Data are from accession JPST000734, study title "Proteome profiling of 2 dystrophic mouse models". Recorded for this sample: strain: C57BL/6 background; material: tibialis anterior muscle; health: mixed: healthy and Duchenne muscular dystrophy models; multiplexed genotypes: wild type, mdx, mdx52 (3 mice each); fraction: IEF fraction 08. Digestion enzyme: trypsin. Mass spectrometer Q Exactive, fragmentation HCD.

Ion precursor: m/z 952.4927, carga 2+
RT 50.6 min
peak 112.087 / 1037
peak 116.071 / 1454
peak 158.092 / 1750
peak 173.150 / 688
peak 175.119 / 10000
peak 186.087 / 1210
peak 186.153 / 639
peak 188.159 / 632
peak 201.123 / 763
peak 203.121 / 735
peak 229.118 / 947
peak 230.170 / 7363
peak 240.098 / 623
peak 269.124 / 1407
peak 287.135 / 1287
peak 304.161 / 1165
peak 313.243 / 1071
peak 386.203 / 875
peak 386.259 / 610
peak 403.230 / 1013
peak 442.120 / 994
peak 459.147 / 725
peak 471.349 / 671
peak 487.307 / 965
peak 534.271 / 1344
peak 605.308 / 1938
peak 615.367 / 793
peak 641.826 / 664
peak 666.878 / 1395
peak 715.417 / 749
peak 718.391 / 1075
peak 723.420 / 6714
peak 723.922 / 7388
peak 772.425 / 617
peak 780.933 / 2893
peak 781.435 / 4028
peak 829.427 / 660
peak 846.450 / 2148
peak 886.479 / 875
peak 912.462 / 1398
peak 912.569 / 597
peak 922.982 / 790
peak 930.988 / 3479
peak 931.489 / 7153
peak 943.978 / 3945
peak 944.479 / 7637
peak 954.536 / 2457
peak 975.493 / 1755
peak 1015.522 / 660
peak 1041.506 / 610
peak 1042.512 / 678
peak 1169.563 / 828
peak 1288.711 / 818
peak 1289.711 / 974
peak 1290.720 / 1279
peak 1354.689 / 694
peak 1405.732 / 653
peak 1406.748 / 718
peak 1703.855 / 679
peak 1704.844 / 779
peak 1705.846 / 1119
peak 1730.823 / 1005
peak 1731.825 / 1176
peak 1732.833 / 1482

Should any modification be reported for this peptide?
Yes, report a TMT 6/10/11-plex tag on the N-terminus and succinylation on K5.

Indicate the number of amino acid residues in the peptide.
13 residues long.

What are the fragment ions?
112.087,immonium R-NH3
158.092,y1-NH3
175.119,y1
230.170,cleaved tag
287.135,y2-NH3
304.161,y2
386.203,y3-NH3
403.230,y3
534.271,y4
605.308,y5
641.826,b8-NH3++
718.391,y6
829.427,y7-NH3
846.450,y7
943.978,p-NH3++
944.479,p-NH3++ M+1
975.493,y8
1169.563,b7-NH3

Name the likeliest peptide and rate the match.
(tmt)-QDDLK(succ)EQLAMVER
Est. probability: 90%

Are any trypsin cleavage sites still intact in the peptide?
Zero missed sites.

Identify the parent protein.
Myosin-4 (Myh4, Q5SX39), residues 1668 to 1680.